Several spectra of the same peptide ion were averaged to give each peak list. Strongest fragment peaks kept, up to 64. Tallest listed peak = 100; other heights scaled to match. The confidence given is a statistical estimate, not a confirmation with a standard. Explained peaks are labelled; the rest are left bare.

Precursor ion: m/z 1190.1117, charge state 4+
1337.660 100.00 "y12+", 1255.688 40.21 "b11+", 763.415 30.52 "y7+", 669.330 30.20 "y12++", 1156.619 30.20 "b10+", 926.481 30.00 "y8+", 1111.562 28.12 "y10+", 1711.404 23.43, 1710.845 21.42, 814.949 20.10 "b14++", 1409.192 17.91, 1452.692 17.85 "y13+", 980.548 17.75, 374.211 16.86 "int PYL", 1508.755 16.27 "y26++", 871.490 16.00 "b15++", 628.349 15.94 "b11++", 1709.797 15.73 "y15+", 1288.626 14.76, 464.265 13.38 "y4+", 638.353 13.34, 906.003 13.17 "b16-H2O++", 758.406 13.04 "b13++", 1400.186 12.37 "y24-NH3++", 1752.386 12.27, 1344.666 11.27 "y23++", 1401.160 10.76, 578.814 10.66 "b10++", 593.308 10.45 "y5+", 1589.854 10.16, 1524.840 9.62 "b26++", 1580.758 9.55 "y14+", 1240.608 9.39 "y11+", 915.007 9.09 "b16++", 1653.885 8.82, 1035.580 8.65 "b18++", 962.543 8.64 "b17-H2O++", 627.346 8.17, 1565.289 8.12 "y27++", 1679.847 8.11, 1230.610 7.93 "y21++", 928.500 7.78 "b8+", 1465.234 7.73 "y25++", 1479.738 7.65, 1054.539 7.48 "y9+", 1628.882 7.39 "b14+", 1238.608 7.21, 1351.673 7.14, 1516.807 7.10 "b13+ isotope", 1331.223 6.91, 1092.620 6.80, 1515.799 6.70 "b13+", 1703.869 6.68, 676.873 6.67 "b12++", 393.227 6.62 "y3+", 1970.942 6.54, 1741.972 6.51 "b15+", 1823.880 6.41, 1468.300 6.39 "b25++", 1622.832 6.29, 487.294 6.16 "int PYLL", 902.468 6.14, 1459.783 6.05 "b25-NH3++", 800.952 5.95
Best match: DFGKRPQVLDVPYLLSIQLDSFQKFIEQDPEGQYGLEAAFR 99%
Modifications: none
Elemental formula: C219H330N54O65
Calculated monoisotopic mass: 4756.4177 Da
From protein: DNA-directed RNA polymerase subunit beta (rpoB, P0A8V2)
Location: 14-54
Order not fixed by the main ion series: D1-V8, L9-D10, I17-Q18, L19-D20, S21-F25, G35-L36, A39-R41

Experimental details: Sample: Escherichia coli. Fragment ions were generated by HCD.